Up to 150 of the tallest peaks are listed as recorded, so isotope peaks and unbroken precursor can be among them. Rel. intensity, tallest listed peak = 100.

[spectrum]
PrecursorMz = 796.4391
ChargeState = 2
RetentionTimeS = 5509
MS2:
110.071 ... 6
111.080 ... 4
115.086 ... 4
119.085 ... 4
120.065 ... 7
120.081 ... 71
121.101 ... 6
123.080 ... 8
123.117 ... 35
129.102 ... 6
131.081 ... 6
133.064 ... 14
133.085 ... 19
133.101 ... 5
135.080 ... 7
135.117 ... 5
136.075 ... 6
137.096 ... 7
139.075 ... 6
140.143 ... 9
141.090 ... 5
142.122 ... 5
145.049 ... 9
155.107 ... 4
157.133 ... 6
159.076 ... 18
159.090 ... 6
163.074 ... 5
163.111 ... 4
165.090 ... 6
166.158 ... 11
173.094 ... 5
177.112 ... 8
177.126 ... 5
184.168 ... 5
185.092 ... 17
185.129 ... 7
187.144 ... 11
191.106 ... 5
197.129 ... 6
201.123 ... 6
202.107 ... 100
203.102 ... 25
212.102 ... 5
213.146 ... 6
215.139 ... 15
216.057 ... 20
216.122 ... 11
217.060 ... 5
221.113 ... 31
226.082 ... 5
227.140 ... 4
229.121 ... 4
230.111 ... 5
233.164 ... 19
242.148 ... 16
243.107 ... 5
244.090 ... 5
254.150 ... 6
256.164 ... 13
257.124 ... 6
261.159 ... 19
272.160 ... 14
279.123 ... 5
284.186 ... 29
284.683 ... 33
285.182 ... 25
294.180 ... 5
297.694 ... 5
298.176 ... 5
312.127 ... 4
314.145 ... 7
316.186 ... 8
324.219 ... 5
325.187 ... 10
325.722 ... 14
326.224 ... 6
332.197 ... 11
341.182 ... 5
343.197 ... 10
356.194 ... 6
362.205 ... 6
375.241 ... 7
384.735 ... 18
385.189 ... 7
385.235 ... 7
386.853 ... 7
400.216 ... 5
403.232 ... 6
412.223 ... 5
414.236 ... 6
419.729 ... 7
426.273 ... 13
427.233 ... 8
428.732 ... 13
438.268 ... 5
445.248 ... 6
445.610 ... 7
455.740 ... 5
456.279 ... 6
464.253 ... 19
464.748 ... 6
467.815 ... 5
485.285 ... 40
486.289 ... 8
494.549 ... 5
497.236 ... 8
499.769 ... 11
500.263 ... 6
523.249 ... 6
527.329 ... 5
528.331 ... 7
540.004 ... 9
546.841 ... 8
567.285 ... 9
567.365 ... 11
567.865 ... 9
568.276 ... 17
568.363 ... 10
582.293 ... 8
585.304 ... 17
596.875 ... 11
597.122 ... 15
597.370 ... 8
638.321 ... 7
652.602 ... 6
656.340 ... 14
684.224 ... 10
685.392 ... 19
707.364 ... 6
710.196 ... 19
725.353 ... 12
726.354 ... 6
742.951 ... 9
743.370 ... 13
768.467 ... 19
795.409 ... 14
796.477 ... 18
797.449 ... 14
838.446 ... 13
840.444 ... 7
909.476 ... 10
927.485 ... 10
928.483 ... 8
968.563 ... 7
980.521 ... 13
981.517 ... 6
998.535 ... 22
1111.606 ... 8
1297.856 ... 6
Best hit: SALQNAASIAALFLTT
Conf.: high, 99%
Elemental formula: C71H118N18O23
Monoisotopic mass: 1590.8617 Da
Precursor mass error: +1.2 ppm
Explained intensity: 29%
Bond coverage: 11 of 15
Protein match: Chaperonin GroEL 2 (groEL2, A0QQU5)
Protein positions: 499-514
Organism: Mycolicibacterium smegmatis
Order not shown by the fragments: S1-A2, N5-A6, I9-A10, F13-L14
Fragment ions: y1 at 120.07; imm. F at 120.08; a2 at 131.08; b2 at 159.08; y2-H2O at 203.10; int AAS-H2O at 212.10; y2 at 221.11; int AAS at 230.11; b3-H2O at 254.15; int IAA at 256.16; int NAA at 257.12; b3 at 272.16; int QNA at 314.15; y3-H2O at 316.19; int ALF at 332.20; int AASI at 343.20; int LQN at 356.19; int FLT at 362.21; b4 at 400.22; int AALF at 403.23; int ALQN at 427.23; b5-NH3 at 497.24; b6-H2O at 567.29; b6-NH3 at 568.28; b6 at 585.30; b7-H2O at 638.32; b7 at 656.34; b8-H2O at 725.35; b8-H2O iso1 at 726.35; b8 at 743.37; b9-H2O at 838.45; b10-H2O at 909.48; b10 at 927.49; b10 iso1 at 928.48; b11-H2O at 980.52; b11-H2O iso1 at 981.52; b11 at 998.54; b12 at 1111.61

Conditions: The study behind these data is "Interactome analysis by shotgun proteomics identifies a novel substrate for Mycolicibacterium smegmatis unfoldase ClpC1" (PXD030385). Species sampled: Mycolicibacterium smegmatis MC2 155. Experimental condition: strain: MC2155; treatment: anti-FLAG co-immunoprecipitation. The digest was prepared with trypsin. Run on Q Exactive.